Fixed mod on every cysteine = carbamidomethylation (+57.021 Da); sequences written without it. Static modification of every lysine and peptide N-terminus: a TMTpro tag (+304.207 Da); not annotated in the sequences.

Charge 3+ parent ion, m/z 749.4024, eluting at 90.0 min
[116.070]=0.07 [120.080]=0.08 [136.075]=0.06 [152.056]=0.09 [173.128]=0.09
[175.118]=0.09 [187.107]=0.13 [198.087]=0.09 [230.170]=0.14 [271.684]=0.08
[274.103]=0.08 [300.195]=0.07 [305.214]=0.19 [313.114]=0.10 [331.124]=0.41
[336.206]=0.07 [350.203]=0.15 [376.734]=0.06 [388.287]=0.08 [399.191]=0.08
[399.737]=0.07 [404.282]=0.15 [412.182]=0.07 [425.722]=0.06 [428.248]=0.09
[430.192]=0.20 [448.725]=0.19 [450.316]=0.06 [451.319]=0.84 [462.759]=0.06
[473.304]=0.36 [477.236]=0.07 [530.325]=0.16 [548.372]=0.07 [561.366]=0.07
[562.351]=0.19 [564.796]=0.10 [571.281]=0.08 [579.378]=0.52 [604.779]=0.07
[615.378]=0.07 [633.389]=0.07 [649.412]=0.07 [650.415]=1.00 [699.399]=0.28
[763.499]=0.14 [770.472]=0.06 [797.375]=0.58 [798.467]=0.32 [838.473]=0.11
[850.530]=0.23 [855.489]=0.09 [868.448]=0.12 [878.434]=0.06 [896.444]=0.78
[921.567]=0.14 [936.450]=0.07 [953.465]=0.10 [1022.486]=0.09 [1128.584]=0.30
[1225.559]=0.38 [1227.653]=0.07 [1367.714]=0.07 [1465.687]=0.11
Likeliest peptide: VS[Phospho]PEVGSADVASIAQK - 99%
PTMs: phosphorylation on S2; Elemental formula: C82[13C]14H163N20[15N]4O34P; Monoisotopic mass: 2245.1852 Da; Precursor error: +0.1 ppm; Share of listed intensity explained: 67%; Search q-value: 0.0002; Source protein: WASH complex subunit 2 (Washc2, Q6PGL7); Position in protein: 746-761; Measured neutral mass: 2245.185 Da
Assignments: 451.319 [y1+], 579.378 [y2+], 650.415 [y3+], 763.499 [y4+], 850.530 [y5+], 921.567 [y6+], 404.282 [b1+], 571.281 [b2+], 797.375 [b4+], 896.444 [b5+], 953.465 [b6+], 561.366 [y2-H2O+], 562.351 [y2-NH3+], 633.389 [y3-NH3+], 473.304 [b2-H3PO4+], 699.399 [b4-H3PO4+], 798.467 [b5-H3PO4+], 878.434 [b5-H2O+], 855.489 [b6-H3PO4+], 1022.486 [b7-H2O+], 1128.584 [b9-H3PO4+], 1227.653 [b10-H3PO4+], 1465.687 [b12-H2O+], 868.448 [a5+], 274.103 [internal-SAD], 331.124 [internal-GSAD], 305.214 [cleaved tag]

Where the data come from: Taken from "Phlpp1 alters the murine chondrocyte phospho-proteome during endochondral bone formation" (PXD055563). The sample was obtained from Mus musculus. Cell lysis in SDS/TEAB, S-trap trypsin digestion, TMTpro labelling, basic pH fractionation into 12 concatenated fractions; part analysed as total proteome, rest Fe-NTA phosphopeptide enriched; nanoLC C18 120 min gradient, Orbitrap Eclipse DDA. Sample conditions: material: chondrocytes; extract: phosphopeptide enriched (Fe-NTA); fraction: 08. Protease for the digest: trypsin.